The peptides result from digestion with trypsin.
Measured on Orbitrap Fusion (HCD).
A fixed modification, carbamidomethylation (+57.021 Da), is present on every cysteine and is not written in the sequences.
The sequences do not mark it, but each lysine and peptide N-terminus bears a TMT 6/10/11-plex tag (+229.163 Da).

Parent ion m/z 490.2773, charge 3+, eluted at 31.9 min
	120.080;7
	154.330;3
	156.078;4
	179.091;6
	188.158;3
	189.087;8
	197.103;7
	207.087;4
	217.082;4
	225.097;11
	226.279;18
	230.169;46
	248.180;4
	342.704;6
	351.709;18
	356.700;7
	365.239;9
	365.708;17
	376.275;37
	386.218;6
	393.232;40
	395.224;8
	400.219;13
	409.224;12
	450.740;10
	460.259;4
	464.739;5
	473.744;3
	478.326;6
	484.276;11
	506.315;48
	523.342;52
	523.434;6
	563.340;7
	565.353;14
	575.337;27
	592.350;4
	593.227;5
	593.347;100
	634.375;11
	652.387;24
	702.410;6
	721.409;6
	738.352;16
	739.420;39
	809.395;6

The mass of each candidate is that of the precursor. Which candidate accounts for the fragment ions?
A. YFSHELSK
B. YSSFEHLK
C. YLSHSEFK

Choose C, YLSHSEFK. Count the b and y ions that match: 2 for A, 2 for B and 10 for C.

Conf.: firm
Peak annotations:
mz,ion
376.275,y1
523.342,y2
652.387,y3
739.420,y4
393.232,b1
506.315,b2
593.347,b3
365.708,b4²⁺
409.224,b5²⁺
473.744,b6²⁺
634.375,y3-H2O
721.409,y4-H2O
575.337,b3-H2O
356.700,b4-H2O²⁺
400.219,b5-H2O²⁺
464.739,b6-H2O²⁺
365.239,a1
478.326,a2
565.353,a3
484.276,prec-H2O³⁺
189.087,int(SE-CO)
197.103,int(SH-CO)
207.087,int(SH-H2O)
217.082,int(SE)
225.097,int(SH)
120.080,immonium F
230.169,cleaved tag